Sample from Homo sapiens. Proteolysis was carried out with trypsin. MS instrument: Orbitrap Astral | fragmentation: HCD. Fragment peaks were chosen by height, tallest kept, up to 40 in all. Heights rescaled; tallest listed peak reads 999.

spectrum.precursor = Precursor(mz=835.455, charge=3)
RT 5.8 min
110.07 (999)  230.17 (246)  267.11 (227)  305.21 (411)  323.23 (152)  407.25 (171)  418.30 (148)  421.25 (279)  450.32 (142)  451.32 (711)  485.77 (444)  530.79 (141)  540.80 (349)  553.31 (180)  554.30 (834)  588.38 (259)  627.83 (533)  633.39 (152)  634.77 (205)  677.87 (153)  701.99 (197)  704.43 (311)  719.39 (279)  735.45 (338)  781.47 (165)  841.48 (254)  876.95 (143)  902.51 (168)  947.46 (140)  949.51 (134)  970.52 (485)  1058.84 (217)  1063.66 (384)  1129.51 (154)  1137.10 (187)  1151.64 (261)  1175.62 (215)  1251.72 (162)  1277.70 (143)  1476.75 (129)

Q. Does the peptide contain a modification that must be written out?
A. Yes. Mods: a TMTpro tag on the N-terminus and a TMTpro tag on K16.

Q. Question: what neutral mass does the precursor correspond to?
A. That works out to 2503.343 Da: (m/z − 1.00728) × 3.

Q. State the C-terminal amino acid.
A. K = lysine.

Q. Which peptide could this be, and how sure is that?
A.
1) (tmtpro)-TLNAHEHFVTSLDFHK(tmtpro) | 99%

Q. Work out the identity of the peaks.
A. y1 +K(tmtpro) 451.32, y2 +H 588.38, y3 +F 735.45, y7 1151.64, b3 +(tmtpro)-TLN 633.39, b4 +A 704.43, b5 +H 841.48, b5++ 421.25, b6 +E 970.52, b6++ 485.77, b7++ +H 554.30, b8++ +F 627.83, b13-NH3++ 876.95, int(HE) 267.11, immonium H 110.07, tag ion 305.21

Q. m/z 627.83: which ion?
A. The annotation at m/z 627.83 is b8++, which stands for the first 8 residues (TLNAHEHF), charge 2+.

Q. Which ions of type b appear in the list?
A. b3, b4, b5, b6, b7 and b8.

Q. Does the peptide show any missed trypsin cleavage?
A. Count: 0.